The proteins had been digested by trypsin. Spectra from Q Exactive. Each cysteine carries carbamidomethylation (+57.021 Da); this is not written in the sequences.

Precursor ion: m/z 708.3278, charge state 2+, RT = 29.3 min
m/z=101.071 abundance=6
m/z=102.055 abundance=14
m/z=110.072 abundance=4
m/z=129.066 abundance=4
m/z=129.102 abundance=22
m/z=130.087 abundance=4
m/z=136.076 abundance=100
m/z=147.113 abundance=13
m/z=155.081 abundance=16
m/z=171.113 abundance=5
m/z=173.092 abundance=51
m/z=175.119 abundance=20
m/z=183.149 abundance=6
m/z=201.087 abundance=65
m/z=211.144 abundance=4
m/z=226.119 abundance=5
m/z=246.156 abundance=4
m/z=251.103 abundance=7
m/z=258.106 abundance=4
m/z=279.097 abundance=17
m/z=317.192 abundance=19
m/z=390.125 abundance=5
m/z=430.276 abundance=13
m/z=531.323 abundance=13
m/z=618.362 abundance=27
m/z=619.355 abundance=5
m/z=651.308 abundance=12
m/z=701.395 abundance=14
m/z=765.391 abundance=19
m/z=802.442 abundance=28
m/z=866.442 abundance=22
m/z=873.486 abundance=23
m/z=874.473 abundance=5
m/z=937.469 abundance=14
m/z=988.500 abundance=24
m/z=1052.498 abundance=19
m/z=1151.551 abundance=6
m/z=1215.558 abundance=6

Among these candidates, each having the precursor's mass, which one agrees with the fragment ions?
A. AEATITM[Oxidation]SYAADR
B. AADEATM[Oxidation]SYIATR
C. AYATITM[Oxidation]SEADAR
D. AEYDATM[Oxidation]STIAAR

D = AEYDATM[Oxidation]STIAAR.

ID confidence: 0.99
Peaks accounted for: 175.119 y1+ +R | 246.156 y2+ +A | 317.192 y3+ +A | 430.276 y4+ +I | 531.323 y5+ +T | 618.362 y6+ +S | 765.391 y7+ +M[Oxidation] | 866.442 y8+ +T | 937.469 y9+ +A | 1052.498 y10+ +D | 1215.558 y11+ +Y | 201.087 b2+ +AE | 701.395 y7-CH4SO+ | 802.442 y8-CH4SO+ | 988.500 y10-CH4SO+ | 173.092 a2+ | 251.103 internal YD-CO | 279.097 internal YD | 102.055 imm E | 136.076 imm Y